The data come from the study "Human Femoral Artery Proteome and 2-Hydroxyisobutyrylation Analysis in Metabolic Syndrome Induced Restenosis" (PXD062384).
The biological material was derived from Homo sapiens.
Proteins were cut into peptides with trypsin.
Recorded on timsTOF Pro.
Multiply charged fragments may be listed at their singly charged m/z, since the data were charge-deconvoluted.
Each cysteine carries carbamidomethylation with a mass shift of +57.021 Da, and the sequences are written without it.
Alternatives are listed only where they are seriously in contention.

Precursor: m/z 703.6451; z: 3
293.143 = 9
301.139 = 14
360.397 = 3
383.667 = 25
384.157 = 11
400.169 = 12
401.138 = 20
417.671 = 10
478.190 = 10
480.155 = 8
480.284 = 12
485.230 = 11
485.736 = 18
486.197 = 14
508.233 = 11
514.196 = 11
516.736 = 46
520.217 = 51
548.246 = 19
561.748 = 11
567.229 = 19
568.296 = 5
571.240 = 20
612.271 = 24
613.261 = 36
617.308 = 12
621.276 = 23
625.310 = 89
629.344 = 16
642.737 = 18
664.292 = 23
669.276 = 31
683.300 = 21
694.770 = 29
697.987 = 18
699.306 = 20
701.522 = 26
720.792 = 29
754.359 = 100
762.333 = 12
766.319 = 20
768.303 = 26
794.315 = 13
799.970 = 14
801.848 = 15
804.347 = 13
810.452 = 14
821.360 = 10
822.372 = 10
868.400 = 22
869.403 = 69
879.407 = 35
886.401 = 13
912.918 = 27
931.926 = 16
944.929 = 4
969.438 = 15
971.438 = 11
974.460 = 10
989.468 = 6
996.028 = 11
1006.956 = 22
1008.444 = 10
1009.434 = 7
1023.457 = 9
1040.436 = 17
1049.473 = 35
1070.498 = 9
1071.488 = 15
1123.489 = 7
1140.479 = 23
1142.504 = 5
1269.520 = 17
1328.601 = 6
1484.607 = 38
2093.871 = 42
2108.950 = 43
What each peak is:
  568.296 y4
  625.310 y5 +G
  754.359 y6 +E
  868.400 y7 +N
  969.438 y8 +T
  485.230 y8^2
  1070.498 y9 +T
  508.233 b5
  766.319 b7 +EE
  383.667 b7^2
  879.407 b8 +I
  520.217 b9^2 +C
  1140.479 b10 +T
  621.276 b11^2 +T
  1484.607 b13 +NE
  931.926 y16-H2O^2
  561.748 b10-H2O^2
  612.271 b11-H2O^2
  669.276 b12-H2O^2
Potential peptides:
* PMAAHEEICTTNEGVMYR [0.99]
PTMs: only the fixed ones
Chemical formula: C87H137N25O30S3
Calculated monoisotopic mass: 2107.9125 Da
Precursor mass error: +0.4 ppm
Matched intensity: 35%
Bonds covered: 9 of 17
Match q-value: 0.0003
Measured neutral mass: 2107.913 Da